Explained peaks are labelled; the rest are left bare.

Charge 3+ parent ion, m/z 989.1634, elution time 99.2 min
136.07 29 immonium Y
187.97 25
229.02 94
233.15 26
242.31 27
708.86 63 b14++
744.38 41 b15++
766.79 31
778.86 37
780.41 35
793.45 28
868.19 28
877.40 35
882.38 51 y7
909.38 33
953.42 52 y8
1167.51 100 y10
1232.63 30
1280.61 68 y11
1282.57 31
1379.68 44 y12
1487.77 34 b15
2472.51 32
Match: ATVVSVSHIYSSQGAVVLDVAC(+57.02)FAEAER
Confidence: good, 90%
Modifications: carbamidomethylation on C22
Cleavages seen: 7 of 27
Protein match: Diacylglycerol kinase theta (DGKQ, P52824)
Species: Homo sapiens
Measured neutral mass: 2964.468 Da
Order taken from the database: A1-G14, D19-V20, C22-R28

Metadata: Material from Homo sapiens was analysed. Experimental condition: material: frontal cortex; clinical group: Alzheimer's disease. Cleaved with trypsin. Precursors were fragmented using HCD; instrument: Orbitrap Eclipse.